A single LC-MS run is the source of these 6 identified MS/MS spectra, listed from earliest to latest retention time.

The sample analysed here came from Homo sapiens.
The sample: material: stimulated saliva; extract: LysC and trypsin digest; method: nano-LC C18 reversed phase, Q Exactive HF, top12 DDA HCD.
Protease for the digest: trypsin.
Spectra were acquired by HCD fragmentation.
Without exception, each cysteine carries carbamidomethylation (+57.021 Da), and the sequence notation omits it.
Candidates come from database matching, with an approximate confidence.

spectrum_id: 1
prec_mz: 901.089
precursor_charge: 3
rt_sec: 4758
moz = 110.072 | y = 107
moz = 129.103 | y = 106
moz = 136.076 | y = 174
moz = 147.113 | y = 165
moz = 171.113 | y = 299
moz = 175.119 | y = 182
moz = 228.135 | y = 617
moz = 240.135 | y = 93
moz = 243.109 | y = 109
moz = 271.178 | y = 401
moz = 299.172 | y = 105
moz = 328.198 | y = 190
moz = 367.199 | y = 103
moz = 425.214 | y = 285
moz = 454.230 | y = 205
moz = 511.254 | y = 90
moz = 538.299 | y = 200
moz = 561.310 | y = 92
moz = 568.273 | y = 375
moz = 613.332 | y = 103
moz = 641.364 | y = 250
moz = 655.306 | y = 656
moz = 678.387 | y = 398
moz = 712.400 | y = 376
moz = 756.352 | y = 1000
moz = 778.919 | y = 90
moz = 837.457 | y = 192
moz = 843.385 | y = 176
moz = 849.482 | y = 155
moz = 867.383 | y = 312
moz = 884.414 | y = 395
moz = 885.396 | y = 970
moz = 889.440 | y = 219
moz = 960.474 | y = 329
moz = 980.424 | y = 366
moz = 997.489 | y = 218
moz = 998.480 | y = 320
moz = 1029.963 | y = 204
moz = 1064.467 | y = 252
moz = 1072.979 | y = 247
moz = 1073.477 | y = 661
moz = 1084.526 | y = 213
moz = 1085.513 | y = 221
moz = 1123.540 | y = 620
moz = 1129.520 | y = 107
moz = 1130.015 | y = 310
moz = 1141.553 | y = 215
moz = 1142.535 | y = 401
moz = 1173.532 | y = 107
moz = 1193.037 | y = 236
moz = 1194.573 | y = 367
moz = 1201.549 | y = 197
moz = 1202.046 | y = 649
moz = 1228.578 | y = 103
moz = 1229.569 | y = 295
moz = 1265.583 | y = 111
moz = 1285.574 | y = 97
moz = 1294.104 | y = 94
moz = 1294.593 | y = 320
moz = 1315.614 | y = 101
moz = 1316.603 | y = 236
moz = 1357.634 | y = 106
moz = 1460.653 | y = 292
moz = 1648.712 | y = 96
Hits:
1. LGGAGSISVSHSGMGSSSGSIQ(+0.98)TSGGSGYK (prob. 99%)
Protein match: Keratin, type II cytoskeletal 2 oral (KRT76, Q01546)
Fragment ions: imm(H) at 110.072; y1-H2O at 129.103; imm(Y) at 136.076; y1 at 147.113; b2 at 171.113; b3 at 228.135; int. GGAG at 243.109; a4 at 271.178; b4 at 299.172; y3 at 367.199; b6-H2O at 425.214; y4 at 454.230; y5 at 511.254; b7-H2O at 538.299; y6 at 568.273; y7 at 655.306; y8 at 756.352; b20-H2O^2 at 843.385; y9-H2O at 867.383; y9 at 885.396; y21^2 at 980.424; y10 at 998.480; y22^2 at 1029.963; y23-H2O^2 at 1064.467; y23^2 at 1073.477; y11 at 1085.513; y24^2 at 1130.015; y12 at 1142.535; y25^2 at 1173.532; y26-H2O^2 at 1193.037; y26^2 at 1202.046; y13 at 1229.569; y29-H2O^2 at 1285.574; y29^2 at 1294.593; y14 at 1316.603; y16 at 1460.653; y18 at 1648.712

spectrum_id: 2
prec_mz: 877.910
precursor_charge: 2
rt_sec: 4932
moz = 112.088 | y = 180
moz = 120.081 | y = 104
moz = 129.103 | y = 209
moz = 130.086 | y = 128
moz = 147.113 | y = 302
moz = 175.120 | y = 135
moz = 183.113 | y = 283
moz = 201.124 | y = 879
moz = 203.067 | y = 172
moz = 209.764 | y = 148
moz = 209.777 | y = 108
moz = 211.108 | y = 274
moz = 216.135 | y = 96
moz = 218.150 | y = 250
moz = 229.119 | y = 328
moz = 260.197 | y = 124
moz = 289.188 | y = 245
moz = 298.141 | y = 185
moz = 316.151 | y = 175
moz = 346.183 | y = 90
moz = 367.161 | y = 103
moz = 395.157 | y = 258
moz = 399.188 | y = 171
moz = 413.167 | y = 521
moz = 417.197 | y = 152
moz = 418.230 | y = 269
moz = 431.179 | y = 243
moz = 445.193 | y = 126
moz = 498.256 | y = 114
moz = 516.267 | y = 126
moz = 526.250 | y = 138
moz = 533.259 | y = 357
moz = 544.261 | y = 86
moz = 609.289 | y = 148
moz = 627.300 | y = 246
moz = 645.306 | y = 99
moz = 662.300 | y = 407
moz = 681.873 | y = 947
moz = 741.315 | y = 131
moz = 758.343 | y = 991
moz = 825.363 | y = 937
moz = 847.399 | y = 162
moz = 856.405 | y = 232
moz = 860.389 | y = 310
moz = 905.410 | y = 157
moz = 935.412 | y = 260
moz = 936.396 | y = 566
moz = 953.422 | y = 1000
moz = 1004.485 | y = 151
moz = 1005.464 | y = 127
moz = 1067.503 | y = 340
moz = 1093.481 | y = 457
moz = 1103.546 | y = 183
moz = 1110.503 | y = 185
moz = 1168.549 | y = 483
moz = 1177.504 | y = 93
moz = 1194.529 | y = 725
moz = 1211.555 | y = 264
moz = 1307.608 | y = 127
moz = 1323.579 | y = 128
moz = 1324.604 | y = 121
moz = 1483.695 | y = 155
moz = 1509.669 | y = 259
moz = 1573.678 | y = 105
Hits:
1. EVSDLTR(+0.98)QYEDEAAK (prob. 99%)
Protein match: Periplakin (PPL, O60437)
Fragment ions: y1-H2O at 129.103; y1-NH3 at 130.086; y1 at 147.113; a2 at 201.124; int. SD at 203.067; b2-H2O at 211.108; y2 at 218.150; b2 at 229.119; y3 at 289.188; b3-H2O at 298.141; b3 at 316.151; b4-H2O at 413.167; int. SDLT at 417.197; y4 at 418.230; b4 at 431.179; a5 at 516.267; b5-H2O at 526.250; y5 at 533.259; b5 at 544.261; b6-H2O at 627.300; b6 at 645.306; y6 at 662.300; y7 at 825.363; y8-H2O at 935.412; y8-NH3 at 936.396; y8 at 953.422; y9-NH3 at 1093.481; y9 at 1110.503; y10-NH3 at 1194.529; y10 at 1211.555; y11-NH3 at 1307.608; y13-NH3 at 1509.669

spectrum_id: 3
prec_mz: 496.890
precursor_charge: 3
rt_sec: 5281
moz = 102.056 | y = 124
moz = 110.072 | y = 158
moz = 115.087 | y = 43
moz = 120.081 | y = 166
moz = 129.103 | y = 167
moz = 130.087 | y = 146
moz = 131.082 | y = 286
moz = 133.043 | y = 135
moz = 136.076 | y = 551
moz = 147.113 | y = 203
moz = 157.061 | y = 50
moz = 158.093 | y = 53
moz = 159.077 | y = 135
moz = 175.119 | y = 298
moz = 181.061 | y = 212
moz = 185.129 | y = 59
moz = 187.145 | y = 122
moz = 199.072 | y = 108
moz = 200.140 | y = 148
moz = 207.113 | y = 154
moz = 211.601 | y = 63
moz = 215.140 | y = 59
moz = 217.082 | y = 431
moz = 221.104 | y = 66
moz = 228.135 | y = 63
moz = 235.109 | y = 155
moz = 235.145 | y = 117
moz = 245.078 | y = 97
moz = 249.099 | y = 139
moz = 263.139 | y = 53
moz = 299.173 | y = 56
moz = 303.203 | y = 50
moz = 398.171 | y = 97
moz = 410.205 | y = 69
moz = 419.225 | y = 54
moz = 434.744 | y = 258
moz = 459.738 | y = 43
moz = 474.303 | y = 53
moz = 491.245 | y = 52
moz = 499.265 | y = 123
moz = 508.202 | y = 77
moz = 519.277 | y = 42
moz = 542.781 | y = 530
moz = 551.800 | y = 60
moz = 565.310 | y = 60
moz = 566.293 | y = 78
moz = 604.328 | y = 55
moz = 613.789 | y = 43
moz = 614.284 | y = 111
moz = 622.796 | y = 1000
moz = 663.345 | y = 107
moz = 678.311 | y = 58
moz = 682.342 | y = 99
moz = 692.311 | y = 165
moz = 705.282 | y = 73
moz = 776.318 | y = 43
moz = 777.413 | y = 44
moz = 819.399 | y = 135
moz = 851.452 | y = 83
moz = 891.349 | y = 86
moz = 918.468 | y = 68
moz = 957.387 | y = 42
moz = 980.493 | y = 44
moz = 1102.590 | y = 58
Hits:
1. DECSEFRNYIR (prob. 99%)
Protein match: Serine protease inhibitor Kazal-type 5 (SPINK5, Q9NQ38)
Fragment ions: imm(E) at 102.056; imm(F) at 120.081; imm(C(cam)) at 133.043; imm(Y) at 136.076; y1-NH3 at 158.093; y1 at 175.119; a2 at 217.082; b2 at 245.078; y6^2 at 434.744; y7^2 at 499.265; y8^2 at 542.781; y4 at 565.310; y9-H2O^2 at 613.789; y9-NH3^2 at 614.284; y9^2 at 622.796; y10-H2O^2 at 678.311; y6-NH3 at 851.452; y7-NH3 at 980.493

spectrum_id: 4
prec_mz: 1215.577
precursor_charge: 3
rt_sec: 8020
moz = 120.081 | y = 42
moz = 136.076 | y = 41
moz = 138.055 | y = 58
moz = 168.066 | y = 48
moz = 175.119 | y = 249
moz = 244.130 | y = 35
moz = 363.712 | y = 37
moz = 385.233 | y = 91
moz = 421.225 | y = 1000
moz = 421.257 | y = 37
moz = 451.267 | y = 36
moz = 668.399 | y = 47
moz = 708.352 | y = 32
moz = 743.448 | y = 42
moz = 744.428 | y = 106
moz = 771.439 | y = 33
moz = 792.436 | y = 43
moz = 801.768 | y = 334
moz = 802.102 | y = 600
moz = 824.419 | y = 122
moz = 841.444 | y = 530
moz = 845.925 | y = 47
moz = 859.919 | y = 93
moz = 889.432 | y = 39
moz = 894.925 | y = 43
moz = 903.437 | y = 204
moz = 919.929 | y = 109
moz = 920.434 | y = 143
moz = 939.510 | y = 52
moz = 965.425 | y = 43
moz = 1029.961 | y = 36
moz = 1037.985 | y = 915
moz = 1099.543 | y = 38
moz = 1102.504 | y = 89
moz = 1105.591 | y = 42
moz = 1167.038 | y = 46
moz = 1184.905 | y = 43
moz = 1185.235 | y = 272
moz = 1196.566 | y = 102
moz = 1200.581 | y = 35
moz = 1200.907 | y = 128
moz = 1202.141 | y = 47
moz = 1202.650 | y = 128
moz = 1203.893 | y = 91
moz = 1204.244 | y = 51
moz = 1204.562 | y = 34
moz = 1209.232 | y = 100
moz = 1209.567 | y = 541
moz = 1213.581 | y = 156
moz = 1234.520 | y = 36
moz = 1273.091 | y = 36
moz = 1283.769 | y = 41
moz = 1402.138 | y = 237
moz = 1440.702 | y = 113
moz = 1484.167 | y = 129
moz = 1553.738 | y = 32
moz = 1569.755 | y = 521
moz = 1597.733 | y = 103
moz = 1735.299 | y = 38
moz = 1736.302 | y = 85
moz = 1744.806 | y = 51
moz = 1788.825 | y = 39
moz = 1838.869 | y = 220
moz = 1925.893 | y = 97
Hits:
1. RNIWRDPALCCYLSPGDEQVNCFNINYLR picked at isotope +1 (prob. 90%)
Protein match: Extracellular matrix protein 1 (ECM1, Q16610)
Fragment ions: imm(F) at 120.081; imm(Y) at 136.076; y1 at 175.119; b5^2 at 363.712; b6^2 at 421.225; y3 at 451.267; y6 at 792.436; b6-NH3 at 824.419; b6 at 841.444; b13^2 at 859.919; b14-NH3^2 at 894.925; b14^2 at 903.437; y15^2 at 919.929; y15^2 iso1 at 920.434; y7 at 939.510; b17^2 at 1037.985; y8 at 1099.543; b18^2 at 1102.504; b9-NH3 at 1105.591; prec-H2O^3 at 1209.232; prec-NH3^3 at 1209.567; y9 at 1213.581; b21^2 at 1273.091; y23^2 at 1402.138; y11 at 1440.702; y12 at 1569.755; b28^2 at 1735.299; b14-NH3 at 1788.825; y16 at 1925.893

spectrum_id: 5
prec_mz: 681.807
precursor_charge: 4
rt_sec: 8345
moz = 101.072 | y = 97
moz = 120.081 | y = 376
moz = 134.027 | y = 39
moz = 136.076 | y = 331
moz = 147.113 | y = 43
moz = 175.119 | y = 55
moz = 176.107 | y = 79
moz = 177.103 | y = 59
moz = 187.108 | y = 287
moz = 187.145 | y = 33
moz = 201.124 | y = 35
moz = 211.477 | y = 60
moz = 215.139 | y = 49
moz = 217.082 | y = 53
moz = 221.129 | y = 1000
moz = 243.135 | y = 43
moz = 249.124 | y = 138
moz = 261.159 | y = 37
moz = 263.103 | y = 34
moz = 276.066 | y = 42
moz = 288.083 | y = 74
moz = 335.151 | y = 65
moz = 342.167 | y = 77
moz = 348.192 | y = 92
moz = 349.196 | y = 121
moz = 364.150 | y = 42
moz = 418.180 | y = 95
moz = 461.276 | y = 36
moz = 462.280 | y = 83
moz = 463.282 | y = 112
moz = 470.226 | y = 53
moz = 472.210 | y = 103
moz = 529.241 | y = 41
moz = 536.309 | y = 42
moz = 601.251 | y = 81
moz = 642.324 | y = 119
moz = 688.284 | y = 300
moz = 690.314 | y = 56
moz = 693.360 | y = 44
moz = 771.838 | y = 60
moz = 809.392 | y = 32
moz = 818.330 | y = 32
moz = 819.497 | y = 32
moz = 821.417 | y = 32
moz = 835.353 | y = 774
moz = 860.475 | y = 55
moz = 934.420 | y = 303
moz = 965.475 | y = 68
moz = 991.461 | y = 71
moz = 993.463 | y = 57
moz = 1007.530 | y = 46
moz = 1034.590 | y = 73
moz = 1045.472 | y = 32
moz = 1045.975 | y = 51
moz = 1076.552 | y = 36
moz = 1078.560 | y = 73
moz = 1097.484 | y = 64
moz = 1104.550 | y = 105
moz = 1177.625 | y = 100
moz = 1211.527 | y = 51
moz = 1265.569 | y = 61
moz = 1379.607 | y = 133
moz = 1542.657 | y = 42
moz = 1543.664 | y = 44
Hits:
1. TFDGDVFRFPGLCN(+0.98)YVFSEHCR (prob. 98%)
Protein match: Mucin-5B (MUC5B, Q9HC84)
Fragment ions: imm(F) at 120.081; imm(Y) at 136.076; y1 at 175.119; int. SE at 217.082; a2 at 221.129; b2 at 249.124; int. FD at 263.103; int. CN(+0.98) at 276.066; int. DGD at 288.083; y2 at 335.151; b3 at 364.150; y6^2 at 418.180; y3 at 472.210; y4 at 601.251; y5 at 688.284; y6-NH3 at 818.330; y6 at 835.353; y7 at 934.420; y16^2 at 1045.472; y16^2 iso1 at 1045.975; y8 at 1097.484; y12 at 1542.657; y12 iso1 at 1543.664

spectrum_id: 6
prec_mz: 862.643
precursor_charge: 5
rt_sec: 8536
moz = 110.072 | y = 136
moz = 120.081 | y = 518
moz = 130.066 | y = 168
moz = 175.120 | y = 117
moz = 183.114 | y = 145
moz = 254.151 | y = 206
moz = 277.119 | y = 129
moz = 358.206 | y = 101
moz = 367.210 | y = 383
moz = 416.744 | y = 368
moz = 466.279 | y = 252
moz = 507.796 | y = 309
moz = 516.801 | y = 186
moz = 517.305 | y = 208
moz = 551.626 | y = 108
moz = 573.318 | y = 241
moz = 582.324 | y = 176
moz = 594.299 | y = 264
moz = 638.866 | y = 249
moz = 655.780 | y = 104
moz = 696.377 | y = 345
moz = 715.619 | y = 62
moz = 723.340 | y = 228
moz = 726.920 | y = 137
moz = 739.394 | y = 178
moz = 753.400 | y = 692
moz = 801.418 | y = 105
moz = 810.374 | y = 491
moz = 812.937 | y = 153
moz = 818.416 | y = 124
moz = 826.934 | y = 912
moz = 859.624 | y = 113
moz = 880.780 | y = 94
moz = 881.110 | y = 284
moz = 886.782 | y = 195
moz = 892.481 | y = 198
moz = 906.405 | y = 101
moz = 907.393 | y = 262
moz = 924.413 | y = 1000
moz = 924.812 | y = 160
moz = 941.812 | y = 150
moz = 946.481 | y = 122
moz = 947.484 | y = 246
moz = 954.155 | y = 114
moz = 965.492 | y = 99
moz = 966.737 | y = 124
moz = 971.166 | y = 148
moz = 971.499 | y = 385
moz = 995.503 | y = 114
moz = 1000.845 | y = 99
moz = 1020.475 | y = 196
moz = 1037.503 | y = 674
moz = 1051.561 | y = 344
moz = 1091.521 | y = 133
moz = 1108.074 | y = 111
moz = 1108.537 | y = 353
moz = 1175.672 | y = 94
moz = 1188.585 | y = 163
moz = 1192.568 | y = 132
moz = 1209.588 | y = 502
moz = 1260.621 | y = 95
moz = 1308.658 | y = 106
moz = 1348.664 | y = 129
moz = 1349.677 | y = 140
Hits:
1. RAALPSHVVTMLDNFPTNLHPMSQLSAAVTALNSESNFAR picked at isotope +1 (prob. 90%)
Protein match: Citrate synthase, mitochondrial (CS, O75390)
Fragment ions: imm(H) at 110.072; imm(F) at 120.081; y1 at 175.120; b7-H2O^2 at 358.206; b7^2 at 367.210; b8^2 at 416.744; b9^2 at 466.279; b10-H2O^2 at 507.796; b10^2 at 516.801; b10^2 iso1 at 517.305; b15^3 at 551.626; b11-H2O^2 at 573.318; b11^2 at 582.324; y5 at 594.299; b12^2 at 638.866; b13^2 at 696.377; y6 at 723.340; b14^2 at 753.400; y7 at 810.374; b15-NH3^2 at 818.416; b15^2 at 826.934; b24^3 at 886.782; y8-H2O at 906.405; y8-NH3 at 907.393; y8 at 924.413; b28^3 at 1000.845; y9-NH3 at 1020.475; y9 at 1037.503; y10-NH3 at 1091.521; b20^2 at 1108.074; y10 at 1108.537; y11-NH3 at 1192.568; y11 at 1209.588; y12 at 1308.658